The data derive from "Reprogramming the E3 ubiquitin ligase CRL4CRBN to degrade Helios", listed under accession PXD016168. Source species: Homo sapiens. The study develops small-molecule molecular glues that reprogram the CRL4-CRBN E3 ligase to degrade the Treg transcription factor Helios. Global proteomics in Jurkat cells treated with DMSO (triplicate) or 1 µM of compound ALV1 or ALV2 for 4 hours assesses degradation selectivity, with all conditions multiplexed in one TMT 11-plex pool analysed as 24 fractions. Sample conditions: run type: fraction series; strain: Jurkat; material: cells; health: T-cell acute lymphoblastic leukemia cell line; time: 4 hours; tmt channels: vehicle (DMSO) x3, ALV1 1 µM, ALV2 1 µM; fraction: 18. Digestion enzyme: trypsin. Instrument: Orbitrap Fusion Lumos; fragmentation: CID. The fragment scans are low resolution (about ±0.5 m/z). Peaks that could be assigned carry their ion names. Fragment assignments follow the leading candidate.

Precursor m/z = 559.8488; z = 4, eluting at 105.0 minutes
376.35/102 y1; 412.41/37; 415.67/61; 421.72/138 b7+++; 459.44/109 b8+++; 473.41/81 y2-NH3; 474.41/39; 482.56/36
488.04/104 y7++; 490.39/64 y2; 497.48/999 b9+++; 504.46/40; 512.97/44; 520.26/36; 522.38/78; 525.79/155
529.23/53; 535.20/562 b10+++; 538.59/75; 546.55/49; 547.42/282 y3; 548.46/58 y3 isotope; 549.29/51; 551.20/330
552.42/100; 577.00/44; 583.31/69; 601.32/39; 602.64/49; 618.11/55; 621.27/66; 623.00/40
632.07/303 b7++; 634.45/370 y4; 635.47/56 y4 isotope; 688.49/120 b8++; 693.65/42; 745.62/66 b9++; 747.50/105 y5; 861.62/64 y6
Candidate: [TMT6plex]-K[TMT6plex]LPNLTHLNLSGNK[TMT6plex]
Probability correct: 99%
Runners-up: none
Mods: a TMT 6/10/11-plex tag on the N-terminus, a TMT 6/10/11-plex tag on K1 and a TMT 6/10/11-plex tag on K14
Molecular formula: C92[13C]12H177N24[15N]3O26
Calculated mass: 2235.3672 Da
Mass error: -0.5 ppm
Share of listed intensity explained: 69%
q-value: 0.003
Source protein: Acidic leucine-rich nuclear phosphoprotein 32 family member B (ANP32B, Q92688)
Location: 86-99
Protein's organism: Homo sapiens
Observed mass: 2235.366 Da
Peptide ends: one end was not made by the enzyme
Residues the ladder does not order: K1-H7